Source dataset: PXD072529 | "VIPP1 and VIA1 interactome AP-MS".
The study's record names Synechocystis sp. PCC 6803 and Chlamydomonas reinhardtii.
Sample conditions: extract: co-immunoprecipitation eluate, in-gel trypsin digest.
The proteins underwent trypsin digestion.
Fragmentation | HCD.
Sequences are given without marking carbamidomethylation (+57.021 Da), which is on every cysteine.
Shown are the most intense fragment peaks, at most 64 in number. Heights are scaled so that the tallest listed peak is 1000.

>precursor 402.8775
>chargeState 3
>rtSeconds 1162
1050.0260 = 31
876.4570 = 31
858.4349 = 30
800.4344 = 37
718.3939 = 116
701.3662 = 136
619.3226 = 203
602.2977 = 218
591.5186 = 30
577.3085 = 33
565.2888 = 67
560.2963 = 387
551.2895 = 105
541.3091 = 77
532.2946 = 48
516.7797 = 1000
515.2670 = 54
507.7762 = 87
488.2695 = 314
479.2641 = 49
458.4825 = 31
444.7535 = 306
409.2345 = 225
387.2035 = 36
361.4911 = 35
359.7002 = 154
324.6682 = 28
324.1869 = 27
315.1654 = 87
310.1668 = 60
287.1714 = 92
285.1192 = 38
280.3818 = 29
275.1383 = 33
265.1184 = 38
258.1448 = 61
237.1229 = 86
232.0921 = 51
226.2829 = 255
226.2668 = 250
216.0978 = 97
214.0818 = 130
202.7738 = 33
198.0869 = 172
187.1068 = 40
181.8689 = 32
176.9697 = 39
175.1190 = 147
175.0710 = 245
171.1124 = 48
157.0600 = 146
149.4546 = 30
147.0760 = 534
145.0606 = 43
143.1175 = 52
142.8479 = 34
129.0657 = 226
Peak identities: 175.1190 = y1 | 532.2946 = y5 | 619.3226 = y6 | 310.1668 = y6^2+ | 718.3939 = y7 | 359.7002 = y7^2+ | 409.2345 = y8^2+ | 444.7535 = y9^2+ | 488.2695 = y10^2+ | 516.7797 = y11^2+ | 560.2963 = y12^2+ | 175.0710 = b2 | 232.0921 = b3 | 515.2670 = y5-17 | 602.2977 = y6-17 | 701.3662 = y7-17 | 800.4344 = y8-17 | 479.2641 = y10-18^2+ | 507.7762 = y11-18^2+ | 551.2895 = y12-18^2+ | 157.0600 = b2-18 | 214.0818 = b3-18 | 147.0760 = a2 | 143.1175 = internal-AV-28 | 145.0606 = internal-SG | 171.1124 = internal-AV | 187.1068 = internal-VS | 198.0869 = internal-GSA-18 | 216.0978 = internal-GSA | 258.1448 = internal-SAV | 315.1654 = internal-GSAV
Peptide candidates:
#1 SSGSAVVSGGSRR | confident
Modifications: none
Molecular formula: C46H83N19O19
Theoretical neutral mass: 1205.6113 Da
Error: -0.5 ppm
Explained intensity: 76%
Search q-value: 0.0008
Organism: Homo sapiens
Cleavage: one end was not made by the enzyme